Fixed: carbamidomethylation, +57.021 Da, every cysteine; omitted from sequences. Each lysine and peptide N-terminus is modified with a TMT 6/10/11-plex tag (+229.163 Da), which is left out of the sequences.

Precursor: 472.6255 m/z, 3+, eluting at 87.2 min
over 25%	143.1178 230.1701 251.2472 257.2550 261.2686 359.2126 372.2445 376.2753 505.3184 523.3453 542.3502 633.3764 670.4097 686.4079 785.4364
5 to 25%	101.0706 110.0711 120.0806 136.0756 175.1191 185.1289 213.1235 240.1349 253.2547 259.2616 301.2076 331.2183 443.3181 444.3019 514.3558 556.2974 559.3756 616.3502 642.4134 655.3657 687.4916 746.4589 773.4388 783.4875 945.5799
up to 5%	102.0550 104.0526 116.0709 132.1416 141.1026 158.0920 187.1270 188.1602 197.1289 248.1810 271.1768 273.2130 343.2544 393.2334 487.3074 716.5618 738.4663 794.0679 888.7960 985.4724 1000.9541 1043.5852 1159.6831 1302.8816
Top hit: AAVAQLQEK
Reliability: high
PTMs: only the fixed ones | Chemical formula: C57[13C]8H112N14[15N]2O18 | Precursor error: -0.2 ppm | Share of listed intensity explained: 34% | Cleavages seen: 7 of 8 | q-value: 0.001
What each peak is: 101.0706 (Imm-Q), 102.0550 (Imm-E), 230.1701 (whole tag), 273.2130 (a1), 301.2076 (b1), 372.2445 (b2), 376.2753 (y1), 443.3181 (a3), 487.3074 (y2-H2O), 505.3184 (y2), 514.3558 (a4), 542.3502 (b4), 616.3502 (y3-NH3), 633.3764 (y3), 642.4134 (a5), 670.4097 (b5), 746.4589 (y4), 783.4875 (b6)

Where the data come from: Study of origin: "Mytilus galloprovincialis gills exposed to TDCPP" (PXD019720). The material is from Mytilus galloprovincialis. The sample: run type: fraction series; material: gills; mixed conditions: control, solvent control (acetone) and TDCPP 10 µg/L at 7 and 28 days; extract: high pH reversed-phase peptide fraction; fraction: fraction 5. Proteolysis was carried out with trypsin. Spectra from LTQ Orbitrap Elite.